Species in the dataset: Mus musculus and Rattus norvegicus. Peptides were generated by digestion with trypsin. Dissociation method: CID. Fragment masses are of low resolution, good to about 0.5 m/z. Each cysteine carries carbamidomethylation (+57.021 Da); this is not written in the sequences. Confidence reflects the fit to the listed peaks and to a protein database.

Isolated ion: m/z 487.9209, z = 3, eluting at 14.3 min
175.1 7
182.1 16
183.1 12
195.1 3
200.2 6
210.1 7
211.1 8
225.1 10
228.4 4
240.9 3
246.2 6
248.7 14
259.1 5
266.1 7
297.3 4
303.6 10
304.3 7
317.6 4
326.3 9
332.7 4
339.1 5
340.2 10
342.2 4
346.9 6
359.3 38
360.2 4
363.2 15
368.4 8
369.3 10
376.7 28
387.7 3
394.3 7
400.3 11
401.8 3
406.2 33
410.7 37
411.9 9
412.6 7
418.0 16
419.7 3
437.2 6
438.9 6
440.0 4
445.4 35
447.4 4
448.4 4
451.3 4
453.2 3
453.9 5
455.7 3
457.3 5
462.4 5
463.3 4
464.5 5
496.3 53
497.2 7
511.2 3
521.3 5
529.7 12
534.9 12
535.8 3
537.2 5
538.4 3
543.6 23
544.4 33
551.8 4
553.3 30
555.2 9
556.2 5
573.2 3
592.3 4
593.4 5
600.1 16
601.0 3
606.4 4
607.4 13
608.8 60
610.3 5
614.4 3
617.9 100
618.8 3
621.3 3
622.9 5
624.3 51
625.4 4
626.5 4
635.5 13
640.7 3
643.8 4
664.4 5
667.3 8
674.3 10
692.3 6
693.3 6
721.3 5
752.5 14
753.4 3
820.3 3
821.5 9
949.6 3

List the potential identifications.
  QVEESHKQHLAR [confident, 99%]

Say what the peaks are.
y1 = 175.1, a2 = 200.2, b2-NH3 = 211.1, y2 = 246.2, y4^2+ = 248.7, y8^3+ = 326.3, b3-NH3 = 340.2, y3 = 359.3, y3 iso1 = 360.2, y6^2+ = 376.7, b7-H2O^2+ = 410.7, y7^2+ or y11^3+ = 445.4, y4 = 496.3, y4 iso1 = 497.2, y9^2+ = 553.3, b5-H2O = 555.2, b5 = 573.2, y5-NH3 = 607.4, b10^2+ = 608.8, y10^2+ = 617.9, y5 = 624.3, y5 iso1 = 625.4, b11-H2O^2+ = 635.5, y11^2+ = 667.3, y6 = 752.5, y6 iso1 = 753.4